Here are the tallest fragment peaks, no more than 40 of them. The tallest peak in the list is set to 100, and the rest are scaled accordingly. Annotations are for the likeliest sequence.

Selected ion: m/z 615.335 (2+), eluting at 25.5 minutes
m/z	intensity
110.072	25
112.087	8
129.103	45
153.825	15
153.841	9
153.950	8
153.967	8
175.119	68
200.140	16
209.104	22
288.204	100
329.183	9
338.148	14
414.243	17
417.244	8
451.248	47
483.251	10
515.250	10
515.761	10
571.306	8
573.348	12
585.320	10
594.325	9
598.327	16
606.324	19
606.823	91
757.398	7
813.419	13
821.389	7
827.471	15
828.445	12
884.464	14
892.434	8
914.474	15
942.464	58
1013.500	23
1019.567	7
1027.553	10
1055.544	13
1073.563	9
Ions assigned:
y1 175.12
y2 288.20
y3 417.24
y4 573.35
y7^2+ 451.25
b2 200.14
b3 329.18
b7 813.42
b8 942.46
b9 1055.54
y7-NH3 884.46
y8-NH3 1013.50
y9-NH3^2+ 571.31
a8 914.47
a9 1027.55
parent-H2O^2+ 606.32
parent-NH3^2+ 606.82
imm. R-NH3 112.09
Interpretation: AKEAQERELR - 99%
Calculated mass: 1228.6524 Da
Bond coverage: 6 of 9
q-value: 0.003
Source protein: Leucine-rich repeat-containing protein 59 (LRRC59, Q96AG4)
Organism: Homo sapiens
Measured neutral mass: 1228.655 Da

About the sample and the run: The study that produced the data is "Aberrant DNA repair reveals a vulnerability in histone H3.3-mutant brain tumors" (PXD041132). The sample was taken from Homo sapiens. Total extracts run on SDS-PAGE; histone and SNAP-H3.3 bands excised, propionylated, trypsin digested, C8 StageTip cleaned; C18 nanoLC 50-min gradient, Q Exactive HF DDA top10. Sample conditions: strain: U2OS; material: cells (histone gel bands from total extract). Peptides were generated by digestion with trypsin. Mass spectrometer Q Exactive HF, fragmentation HCD.